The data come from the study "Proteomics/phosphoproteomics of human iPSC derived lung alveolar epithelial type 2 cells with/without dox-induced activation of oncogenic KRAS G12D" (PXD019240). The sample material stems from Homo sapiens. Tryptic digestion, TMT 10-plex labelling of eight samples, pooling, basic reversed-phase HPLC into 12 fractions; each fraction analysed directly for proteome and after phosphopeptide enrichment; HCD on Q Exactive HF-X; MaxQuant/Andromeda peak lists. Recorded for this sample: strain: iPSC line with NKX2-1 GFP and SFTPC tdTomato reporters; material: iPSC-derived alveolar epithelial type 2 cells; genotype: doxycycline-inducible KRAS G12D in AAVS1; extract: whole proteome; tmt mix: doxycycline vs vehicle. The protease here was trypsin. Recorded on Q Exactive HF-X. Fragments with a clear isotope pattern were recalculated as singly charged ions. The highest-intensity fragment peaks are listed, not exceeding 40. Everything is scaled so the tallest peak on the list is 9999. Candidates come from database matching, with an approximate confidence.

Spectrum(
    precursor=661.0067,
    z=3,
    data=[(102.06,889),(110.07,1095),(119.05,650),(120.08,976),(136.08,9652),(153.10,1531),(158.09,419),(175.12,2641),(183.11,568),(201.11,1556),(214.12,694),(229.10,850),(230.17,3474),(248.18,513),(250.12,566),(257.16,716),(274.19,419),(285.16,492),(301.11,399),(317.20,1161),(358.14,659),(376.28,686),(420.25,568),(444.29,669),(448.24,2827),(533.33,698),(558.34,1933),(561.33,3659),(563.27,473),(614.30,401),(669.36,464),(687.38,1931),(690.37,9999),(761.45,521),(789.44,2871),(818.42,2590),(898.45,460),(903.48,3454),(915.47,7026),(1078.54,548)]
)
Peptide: [TMT6plex]-SMLEVNYPMENGIVR, probability 0.99
Modified residues: a TMT 6/10/11-plex tag on the N-terminus
Calculated mass: 1980.0012 Da
Matched intensity: 89%
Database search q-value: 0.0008
Source protein: Actin-related protein 2 (ACTR2, P61160)
Protein's organism: Homo sapiens
Neutral mass: 1979.998 Da
Stretches of unproven order: G12-I13
Peak identities: 175.12: y1, 274.19: y2, 444.29: y4, 558.34: y5, 687.38: y6, 818.42: y7, 915.47: y8, 1078.54: y9, 317.20: b1, 448.24: b2, 561.33: b3, 690.37: b4, 789.44: b5, 903.48: b6, 158.09: y1-NH3, 257.16: y2-NH3, 898.45: y8-NH3, 420.25: a2, 533.33: a3, 761.45: a5, 201.11: int PM-CO, 214.12: int VN, 229.10: int PM, 285.16: int NGI, 301.11: int ENG, 358.14: int PME, 102.06: imm(E), 136.08: imm(Y), 230.17: intact tag